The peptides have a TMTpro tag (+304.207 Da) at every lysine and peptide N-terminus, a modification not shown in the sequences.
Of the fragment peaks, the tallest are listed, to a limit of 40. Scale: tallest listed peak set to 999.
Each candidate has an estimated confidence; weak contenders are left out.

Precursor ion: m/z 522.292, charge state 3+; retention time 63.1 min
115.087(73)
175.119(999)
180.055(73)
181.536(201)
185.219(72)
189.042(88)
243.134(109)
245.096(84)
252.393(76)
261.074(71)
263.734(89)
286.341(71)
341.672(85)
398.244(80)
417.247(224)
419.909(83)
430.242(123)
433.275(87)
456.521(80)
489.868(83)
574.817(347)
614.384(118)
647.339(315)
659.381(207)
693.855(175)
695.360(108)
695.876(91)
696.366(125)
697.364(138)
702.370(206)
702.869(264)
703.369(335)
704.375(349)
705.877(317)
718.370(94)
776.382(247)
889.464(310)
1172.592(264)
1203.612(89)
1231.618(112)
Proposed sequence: AGSRLETEIER (99%)
Modifications: only the fixed ones | Formula: C59[13C]7H114N18[15N]2O23 | Matched intensity: 45% | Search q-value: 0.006 | Organism: Mus musculus | Neutral mass: 1563.854 Da | Order not shown by the fragments: A1-G2, S3-R4, T7-E8, I9-E10
Fragment annotation: 175.12 [y1+] | 243.13 [int. LE] | 417.25 [y3+] | 433.28 [b2+] | 574.82 [b8++] | 647.34 [y5+] | 659.38 [b4-NH3+] | 695.88 [b10++] | 776.38 [y6+] | 889.46 [y7+] | 1172.59 [y10-NH3+]

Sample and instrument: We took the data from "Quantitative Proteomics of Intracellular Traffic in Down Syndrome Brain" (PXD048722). The sample under study is from Mus musculus. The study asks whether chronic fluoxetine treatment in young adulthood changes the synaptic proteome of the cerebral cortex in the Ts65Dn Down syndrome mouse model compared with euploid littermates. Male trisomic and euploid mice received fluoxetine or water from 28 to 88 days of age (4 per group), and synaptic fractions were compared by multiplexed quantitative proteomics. Cortex synaptic (Triton-insoluble) fraction; urea/thiourea extraction, barocycler trypsin digestion, TMTpro 16plex labelling, high-pH reversed-phase fractionation with concatenation; nanoLC C18 on Orbitrap Eclipse with FAIMS (CV -45/-60/-75), HCD MS2. Experimental condition: strain: Ts65Dn x B6C3F1 offspring; material: cerebral cortex synaptic fraction; extract: Triton-insoluble synaptic fraction. Digestion was done with trypsin.